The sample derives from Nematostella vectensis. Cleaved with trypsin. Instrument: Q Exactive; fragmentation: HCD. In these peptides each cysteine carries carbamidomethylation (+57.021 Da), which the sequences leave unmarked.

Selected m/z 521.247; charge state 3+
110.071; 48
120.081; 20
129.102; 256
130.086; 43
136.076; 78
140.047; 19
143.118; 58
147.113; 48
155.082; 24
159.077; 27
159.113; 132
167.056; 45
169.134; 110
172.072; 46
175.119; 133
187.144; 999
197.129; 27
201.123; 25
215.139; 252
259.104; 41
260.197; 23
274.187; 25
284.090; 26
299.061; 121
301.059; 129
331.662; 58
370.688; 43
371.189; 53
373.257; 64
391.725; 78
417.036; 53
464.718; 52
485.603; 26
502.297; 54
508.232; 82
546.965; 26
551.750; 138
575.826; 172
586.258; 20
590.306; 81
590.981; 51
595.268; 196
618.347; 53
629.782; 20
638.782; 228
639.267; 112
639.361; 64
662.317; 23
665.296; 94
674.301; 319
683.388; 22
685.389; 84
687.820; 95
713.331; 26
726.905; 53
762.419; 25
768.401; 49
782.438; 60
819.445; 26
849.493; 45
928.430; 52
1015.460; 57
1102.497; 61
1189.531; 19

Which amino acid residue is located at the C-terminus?
R (arginine).

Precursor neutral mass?
The neutral mass is 1560.719 Da, from (m/z − 1.00728) × 3.

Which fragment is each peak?
175.119 -> y1 +R; 274.187 -> y2 +V; 373.257 -> y3 +V; 502.297 -> y4 +E; 639.361 -> y5 +H; 768.401 -> y6 +E; 928.430 -> y7 +C; 464.718 -> y7²⁺; 1015.460 -> y8 +S; 508.232 -> y8²⁺; 1102.497 -> y9 +S; 551.750 -> y9²⁺; 1189.531 -> y10 +S; 595.268 -> y10²⁺; 638.782 -> y11²⁺ +S; 674.301 -> y12²⁺ +A; 215.139 -> b2 +TL; 586.258 -> y10-H2O²⁺; 629.782 -> y11-H2O²⁺; 665.296 -> y12-H2O²⁺; 197.129 -> b2-H2O; 187.144 -> a2; 159.077 -> int(AS); 110.071 -> H immonium

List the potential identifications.
TLASSSSCEHEVVR, 99%

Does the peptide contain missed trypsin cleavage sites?
Count: 0.

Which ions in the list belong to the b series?
b2.

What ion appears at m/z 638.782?
The ion y11²⁺ gives the peak at m/z 638.782; it corresponds to the last 11 residues (SSSSCEHEVVR), charge 2+.

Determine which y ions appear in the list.
y1, y2, y3, y4, y5, y6, y7, y8, y9, y10, y11 and y12.